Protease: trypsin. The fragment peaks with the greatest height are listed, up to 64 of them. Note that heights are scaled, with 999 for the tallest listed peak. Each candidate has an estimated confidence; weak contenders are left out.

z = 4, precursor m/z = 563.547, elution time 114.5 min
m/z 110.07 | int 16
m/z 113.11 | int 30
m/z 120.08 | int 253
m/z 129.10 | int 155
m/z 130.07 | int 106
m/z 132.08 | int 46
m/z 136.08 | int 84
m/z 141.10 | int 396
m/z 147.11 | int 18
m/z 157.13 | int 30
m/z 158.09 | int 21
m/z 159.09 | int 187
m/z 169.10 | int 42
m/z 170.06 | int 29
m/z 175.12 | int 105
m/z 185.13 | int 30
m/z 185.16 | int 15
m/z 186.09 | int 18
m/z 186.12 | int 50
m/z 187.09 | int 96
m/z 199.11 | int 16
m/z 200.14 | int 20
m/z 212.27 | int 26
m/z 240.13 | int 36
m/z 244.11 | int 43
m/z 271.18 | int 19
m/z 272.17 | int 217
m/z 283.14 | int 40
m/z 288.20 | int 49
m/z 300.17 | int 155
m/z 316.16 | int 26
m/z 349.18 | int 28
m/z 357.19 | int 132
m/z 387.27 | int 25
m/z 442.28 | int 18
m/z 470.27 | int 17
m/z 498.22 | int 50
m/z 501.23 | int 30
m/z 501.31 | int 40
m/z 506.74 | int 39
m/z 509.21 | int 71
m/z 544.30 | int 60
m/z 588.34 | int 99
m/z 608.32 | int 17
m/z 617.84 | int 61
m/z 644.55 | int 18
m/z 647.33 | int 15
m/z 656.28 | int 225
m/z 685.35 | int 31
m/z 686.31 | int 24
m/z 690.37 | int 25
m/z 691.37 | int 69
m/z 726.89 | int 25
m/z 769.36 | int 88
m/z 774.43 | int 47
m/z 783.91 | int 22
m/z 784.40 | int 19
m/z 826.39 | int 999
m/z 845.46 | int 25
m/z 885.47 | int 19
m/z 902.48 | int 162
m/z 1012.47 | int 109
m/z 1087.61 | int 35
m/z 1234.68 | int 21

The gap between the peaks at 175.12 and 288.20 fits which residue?
The gap equals 113.08 and corresponds to leucine or isoleucine (L/I), which has a residue mass of 113.08.

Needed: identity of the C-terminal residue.
Arginine, R.

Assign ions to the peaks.
175.12 y1, 288.20 y2, 387.27 y3, 501.31 y4, 588.34 y5, 774.43 y6, 845.46 y7, 902.48 y8, 1087.61 y9, 544.30 y9++, 1234.68 y10, 617.84 y10++, 691.37 y11++, 726.89 y12++, 783.91 y13++, 185.13 b2, 685.35 b7, 158.09 y1-NH3, 271.18 y2-NH3, 885.47 y8-NH3, 157.13 a2, 120.08 immonium F, 159.09 immonium W

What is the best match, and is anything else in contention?
IAKDEGANAFFK[+57.0215]GAWSNVLR, fairly high

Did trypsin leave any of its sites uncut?
1 left uncut: after K3.

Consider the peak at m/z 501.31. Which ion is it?
Ion y4 is the peak at m/z 501.31: the last 4 residues (NVLR), charge 1+.